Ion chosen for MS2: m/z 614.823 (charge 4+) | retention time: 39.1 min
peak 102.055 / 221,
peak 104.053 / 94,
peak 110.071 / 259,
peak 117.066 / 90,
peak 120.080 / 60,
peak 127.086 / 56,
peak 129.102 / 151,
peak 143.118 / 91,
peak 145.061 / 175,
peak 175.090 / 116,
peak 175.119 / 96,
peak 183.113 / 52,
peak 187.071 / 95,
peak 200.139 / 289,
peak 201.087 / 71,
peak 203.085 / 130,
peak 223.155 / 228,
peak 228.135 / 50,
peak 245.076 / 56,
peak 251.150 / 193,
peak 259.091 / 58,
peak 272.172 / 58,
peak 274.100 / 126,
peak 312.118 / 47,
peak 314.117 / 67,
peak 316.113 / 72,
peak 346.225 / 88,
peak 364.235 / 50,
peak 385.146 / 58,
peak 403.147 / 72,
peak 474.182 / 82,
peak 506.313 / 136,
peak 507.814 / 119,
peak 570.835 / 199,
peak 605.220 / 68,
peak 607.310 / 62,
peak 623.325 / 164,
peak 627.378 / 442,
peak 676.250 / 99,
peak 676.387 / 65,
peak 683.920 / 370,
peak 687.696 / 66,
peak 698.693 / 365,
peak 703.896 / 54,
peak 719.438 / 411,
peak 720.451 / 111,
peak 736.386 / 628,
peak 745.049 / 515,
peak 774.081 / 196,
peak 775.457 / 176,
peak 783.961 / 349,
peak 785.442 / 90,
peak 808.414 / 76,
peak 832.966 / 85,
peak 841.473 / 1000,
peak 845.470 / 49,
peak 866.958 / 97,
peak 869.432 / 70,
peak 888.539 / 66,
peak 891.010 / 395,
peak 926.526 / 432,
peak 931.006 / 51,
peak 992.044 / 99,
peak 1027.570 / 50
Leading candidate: SGEEAMAVDEALLEWGRKPVLR, 99%
Modified residues: none
Molecular formula: C107H174N30O34S
Explained intensity: 53%
Backbone bonds with an ion: 14 of 21
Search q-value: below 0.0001
What each peak is: 841.473 y14^2 | 627.378 y10^2 | 926.526 y16^2 | 719.438 y12^2 | 891.010 y15^2 | 683.920 y11^2 | 783.961 y13^2 | 102.055 immonium E | 570.835 y9^2 | 145.061 b2 | 506.313 y8^2 | 203.085 internal AM | 274.100 b3 | 175.090 internal AM-CO | 992.044 y17^2 | 175.119 y1 | 187.071 internal GE | 104.053 immonium M | 117.066 a2 | 832.966 y14-NH3^2 | 474.182 b5 | 316.113 internal GEE | 403.147 b4 | 201.087 internal EA | 605.220 b6 | 259.091 internal EE | 245.076 internal DE | 1027.570 y18^2

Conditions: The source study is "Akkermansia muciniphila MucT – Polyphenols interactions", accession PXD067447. Organism: Akkermansia muciniphila ATCC BAA-835. Recorded for this sample: strain: MucT (ATCC BAA-835); material: cells; medium: basal medium; treatment: vehicle control; time: 21 h. Proteolysis: trypsin. Fragment spectra were generated by HCD and measured on Orbitrap Exploris 480.